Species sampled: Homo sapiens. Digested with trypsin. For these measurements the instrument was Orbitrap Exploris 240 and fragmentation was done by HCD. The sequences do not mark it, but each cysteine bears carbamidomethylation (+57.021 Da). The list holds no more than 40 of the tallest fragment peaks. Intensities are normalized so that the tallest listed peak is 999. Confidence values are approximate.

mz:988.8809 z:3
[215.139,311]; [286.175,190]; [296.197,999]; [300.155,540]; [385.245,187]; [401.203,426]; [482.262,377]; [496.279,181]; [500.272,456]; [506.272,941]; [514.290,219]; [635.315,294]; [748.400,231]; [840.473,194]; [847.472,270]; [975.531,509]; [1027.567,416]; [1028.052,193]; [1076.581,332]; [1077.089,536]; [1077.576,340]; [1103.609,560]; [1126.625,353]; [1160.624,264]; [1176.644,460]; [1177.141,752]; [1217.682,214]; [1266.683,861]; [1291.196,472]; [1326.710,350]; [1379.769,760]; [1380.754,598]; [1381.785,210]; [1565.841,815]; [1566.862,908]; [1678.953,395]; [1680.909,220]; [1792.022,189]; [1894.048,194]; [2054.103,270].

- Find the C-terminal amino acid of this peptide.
  R = arginine.

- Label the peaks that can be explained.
  y_4 506.27 | y_5 635.32 | y_6 748.40 | y_7 847.47 | y_8 975.53 | y_9 1103.61 | y_10 1266.68 | y_11 1379.77 | y_12 1565.84 | y_14 1792.02 | y_17++ 1076.58 | y_19++ 1176.64 | b_4 385.25 | b_5 500.27 | b_3-H2O 296.20 | b_5-H2O 482.26 | b_13-H2O 1381.79 | int. TL 215.14 | int. TLA 286.18 | int. LAD 300.16 | int. TLAD 401.20 | y_17++ isotope 1077.09 | y_19++ isotope 1177.14

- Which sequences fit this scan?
  VTLADITVVCTLLWLYKQVLEPSFR (confidence 99%)